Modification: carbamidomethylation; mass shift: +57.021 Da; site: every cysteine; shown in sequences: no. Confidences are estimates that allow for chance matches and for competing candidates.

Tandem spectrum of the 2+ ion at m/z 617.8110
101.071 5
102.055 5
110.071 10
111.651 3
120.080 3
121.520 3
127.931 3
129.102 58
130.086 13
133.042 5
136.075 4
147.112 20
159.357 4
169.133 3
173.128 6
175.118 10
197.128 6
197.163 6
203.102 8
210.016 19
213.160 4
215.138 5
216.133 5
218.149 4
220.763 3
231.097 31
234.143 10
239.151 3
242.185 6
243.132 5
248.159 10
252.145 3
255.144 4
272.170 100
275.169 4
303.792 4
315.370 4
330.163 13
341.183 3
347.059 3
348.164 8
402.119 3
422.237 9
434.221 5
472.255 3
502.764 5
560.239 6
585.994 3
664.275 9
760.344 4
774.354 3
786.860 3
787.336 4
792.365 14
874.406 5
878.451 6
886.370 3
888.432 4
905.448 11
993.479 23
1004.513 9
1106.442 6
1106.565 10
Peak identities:
129.102  y1-H2O
231.097  b2
147.112  y1
792.365  y7
330.163  b3
130.086  y1-NH3
905.448  y8
248.159  y2
1004.513  y9
664.275  y6
203.102  a2
102.055  imm. E
502.764  y9^2
434.221  y4
888.432  y8-NH3
774.354  y7-H2O
Interpretation: TEVIKDDGETK - 0.99
Modifications: none; Calculated monoisotopic mass: 1233.6089 Da; Mass error: -1.1 ppm; Bonds covered: 7 of 10; Source protein: Microtubule-associated protein futsch-like isoform X1 (LOC116292168, A0A6P8HHH8); Termini: one end was not made by the enzyme

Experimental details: Material from Actinia fragacea was analysed. Experimental condition: extract: SDT buffer protein extract, trypsin digest. Enzyme: trypsin. Acquisition was done on Q Exactive HF.